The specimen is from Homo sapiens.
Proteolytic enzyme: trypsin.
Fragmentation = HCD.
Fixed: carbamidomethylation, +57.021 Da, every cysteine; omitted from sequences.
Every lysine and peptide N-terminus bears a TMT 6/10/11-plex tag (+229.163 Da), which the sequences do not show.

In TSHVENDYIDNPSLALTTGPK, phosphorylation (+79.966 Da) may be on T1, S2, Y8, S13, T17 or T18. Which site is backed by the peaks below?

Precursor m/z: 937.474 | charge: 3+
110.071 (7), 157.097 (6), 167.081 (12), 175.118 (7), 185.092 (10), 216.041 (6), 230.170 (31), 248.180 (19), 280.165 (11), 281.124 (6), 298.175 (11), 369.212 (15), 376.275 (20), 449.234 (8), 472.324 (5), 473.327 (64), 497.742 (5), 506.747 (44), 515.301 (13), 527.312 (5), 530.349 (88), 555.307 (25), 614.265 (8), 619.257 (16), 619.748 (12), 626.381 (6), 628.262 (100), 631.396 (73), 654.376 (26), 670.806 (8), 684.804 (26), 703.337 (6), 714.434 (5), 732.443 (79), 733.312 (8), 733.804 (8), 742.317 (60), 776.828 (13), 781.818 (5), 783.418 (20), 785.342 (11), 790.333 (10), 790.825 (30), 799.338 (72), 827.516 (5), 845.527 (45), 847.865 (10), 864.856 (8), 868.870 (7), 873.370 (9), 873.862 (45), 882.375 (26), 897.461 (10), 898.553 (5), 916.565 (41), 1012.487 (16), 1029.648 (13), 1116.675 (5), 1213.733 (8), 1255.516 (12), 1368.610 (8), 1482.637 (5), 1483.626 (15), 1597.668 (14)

With the modification on Y8 there is a fit to b(8)++ at 628.262, b(10)++ at 742.317 and b(11)++ at 799.338; with it on S13 there is not. Ion evidence (b(7)++ at 506.747, b(3) at 555.307 and b(4) at 654.376) fits Y8, not S2. b(7)++ at 506.747, b(3) at 555.307 and b(4) at 654.376 can be matched with the modification on Y8, but not with it on T1. The peptide is TSHVENDY(ph)IDNPSLALTTGPK, with the modification on Y8.

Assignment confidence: near certain, 99%
Fragment ions:
628.262 → b(8)++
530.349 → y(3)
732.443 → y(5)
631.396 → y(4)
799.338 → b(11)++
473.327 → y(2)
742.317 → b(10)++
845.527 → y(6)
506.747 → b(7)++
916.565 → y(7)
230.170 → tag ion
790.825 → b(11)-NH3++
684.804 → b(9)++
654.376 → b(4)
882.375 → b(13)-H2O++
555.307 → b(3)
376.275 → y(1)
783.418 → b(5)
619.257 → b(8)-H2O++
1012.487 → b(7)
1483.626 → b(10)
369.212 → internal-PSLA
1597.668 → b(11)
1029.648 → y(8)
619.748 → b(8)-NH3++
167.081 → internal-PS-H2O
1255.516 → b(8)
298.175 → internal-PSL
280.165 → internal-PSL-H2O
897.461 → b(6)
185.092 → internal-PS
847.865 → b(12)++
790.333 → b(11)-H2O++
1368.610 → b(9)
1213.733 → y(10)
733.804 → b(10)-NH3++
449.234 → b(6)++
733.312 → b(10)-H2O++
110.071 → immonium H
157.097 → internal-PS-CO
626.381 → a(4)
216.041 → immonium Y(ph)
527.312 → a(3)
1116.675 → y(9)
714.434 → y(5)-H2O
898.553 → y(7)-H2O
827.516 → y(6)-H2O
497.742 → b(7)-H2O++